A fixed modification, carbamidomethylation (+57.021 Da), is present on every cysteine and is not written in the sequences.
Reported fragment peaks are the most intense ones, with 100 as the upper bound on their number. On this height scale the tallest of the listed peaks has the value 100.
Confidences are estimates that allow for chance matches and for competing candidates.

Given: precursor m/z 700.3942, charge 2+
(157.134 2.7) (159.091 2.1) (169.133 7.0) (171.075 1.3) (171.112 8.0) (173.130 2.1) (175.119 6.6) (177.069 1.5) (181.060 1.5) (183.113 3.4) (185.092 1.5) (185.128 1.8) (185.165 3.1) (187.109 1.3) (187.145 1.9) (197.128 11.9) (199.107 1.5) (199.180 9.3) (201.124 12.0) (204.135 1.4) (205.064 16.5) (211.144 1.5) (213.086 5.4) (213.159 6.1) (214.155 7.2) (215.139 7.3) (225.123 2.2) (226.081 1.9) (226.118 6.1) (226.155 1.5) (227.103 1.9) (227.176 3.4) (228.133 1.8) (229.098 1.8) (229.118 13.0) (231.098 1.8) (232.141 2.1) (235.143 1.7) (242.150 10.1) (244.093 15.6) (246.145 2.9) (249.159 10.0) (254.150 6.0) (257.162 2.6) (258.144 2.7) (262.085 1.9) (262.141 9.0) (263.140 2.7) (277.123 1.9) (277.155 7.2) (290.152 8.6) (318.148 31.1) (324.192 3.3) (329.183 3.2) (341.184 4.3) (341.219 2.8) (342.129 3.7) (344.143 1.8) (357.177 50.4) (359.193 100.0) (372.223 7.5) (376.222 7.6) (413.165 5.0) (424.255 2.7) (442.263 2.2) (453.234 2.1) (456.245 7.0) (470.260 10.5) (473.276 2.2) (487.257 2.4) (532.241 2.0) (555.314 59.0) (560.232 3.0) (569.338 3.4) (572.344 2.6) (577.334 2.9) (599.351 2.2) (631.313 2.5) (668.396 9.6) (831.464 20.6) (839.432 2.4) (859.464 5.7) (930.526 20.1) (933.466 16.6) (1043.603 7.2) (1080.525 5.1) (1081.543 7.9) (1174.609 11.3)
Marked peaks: y2 +DK (262.141), y3 +P (359.193), y5 +PV (555.314), y6 +I (668.396), y7 +Y (831.464), y8 +V (930.526), y9 +L (1043.603), b2 +LD (229.118), b3 +Q (357.177), b4 +L (470.260), b5 +V (569.338), y3-H2O (341.184), y10-H2O^2 (577.334), b4-NH3 (453.234), a2 (201.124), a3 (329.183), internal PV-CO (169.133), internal PD-CO (185.092), internal LV-CO (185.165), internal PV (197.128), internal IP (211.144), internal PD (213.086), internal LV (213.159), internal QL-CO (214.155), internal VY-CO (235.143), internal QL (242.150), internal DQ (244.093), internal YI-CO (249.159), internal VY (263.140), internal YI (277.155), internal QLV (341.219), internal LVY (376.222), internal DQLV (456.245), internal VYIP (473.276)
Ranked matches:
* LDQLVYIPVPDK	99%
Elemental formula: C66H106N14O19; Calculated mass: 1398.7759 Da; Backbone bonds with an ion: 8 of 11; Neutral mass: 1398.774 Da; Stretches of unproven order: L1-D2, P8-V9, D11-K12

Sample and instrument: The protease used was trypsin. Instrument: Q Exactive.